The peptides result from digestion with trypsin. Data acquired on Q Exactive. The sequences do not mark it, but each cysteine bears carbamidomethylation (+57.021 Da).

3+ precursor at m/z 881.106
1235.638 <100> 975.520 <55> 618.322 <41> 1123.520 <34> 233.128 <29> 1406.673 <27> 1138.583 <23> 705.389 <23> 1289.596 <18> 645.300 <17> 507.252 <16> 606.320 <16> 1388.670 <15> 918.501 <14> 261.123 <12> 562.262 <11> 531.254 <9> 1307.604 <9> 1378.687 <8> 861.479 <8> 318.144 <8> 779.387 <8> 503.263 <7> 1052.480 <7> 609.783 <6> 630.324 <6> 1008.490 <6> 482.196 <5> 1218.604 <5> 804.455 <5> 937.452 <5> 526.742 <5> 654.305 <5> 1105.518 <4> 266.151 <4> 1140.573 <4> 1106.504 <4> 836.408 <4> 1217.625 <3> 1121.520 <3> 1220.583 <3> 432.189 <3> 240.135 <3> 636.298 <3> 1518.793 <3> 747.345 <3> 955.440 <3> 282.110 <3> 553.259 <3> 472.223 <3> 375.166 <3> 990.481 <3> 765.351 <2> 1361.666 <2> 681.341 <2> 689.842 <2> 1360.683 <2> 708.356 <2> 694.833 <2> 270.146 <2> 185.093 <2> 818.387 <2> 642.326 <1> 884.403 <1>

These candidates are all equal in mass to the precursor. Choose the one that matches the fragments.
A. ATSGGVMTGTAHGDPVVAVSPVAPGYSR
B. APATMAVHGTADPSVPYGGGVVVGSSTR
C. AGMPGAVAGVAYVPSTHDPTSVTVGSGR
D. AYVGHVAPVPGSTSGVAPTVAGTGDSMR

Best fit: B
Ion matches (b and y): 0 for A, 24 for B, 0 for C and 0 for D.

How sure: secure, 99%
Peak assignments: 1235.638 y13, 975.520 y11, 618.322 y13++, 1123.520 b12, 233.128 int. PY-CO, 1406.673 b15, 1138.583 y12, 705.389 y7, 1289.596 b14-H2O, 645.300 b14-H2O++, 507.252 y5, 606.320 y6, 1388.670 b15-H2O, 918.501 y10, 261.123 int. PY, 562.262 b12++, 531.254 int. PYGGGV, 1307.604 b14, 1378.687 a15, 861.479 y9, 318.144 int. PYG, 779.387 b8, 1008.490 b11, 1218.604 y13-NH3, 804.455 y8, 937.452 b10, 654.305 b14++, 1105.518 b12-H2O, 836.408 b9, 1217.625 y13-H2O, 1220.583 b13, 432.189 int. PYGGG, 240.135 b3, 1518.793 y16, 553.259 b12-H2O++, 472.223 b5, 375.166 int. ATMA, 990.481 b11-H2O, 694.833 b15-H2O++, 270.146 int. PAT, 185.093 int. PS, 642.326 b7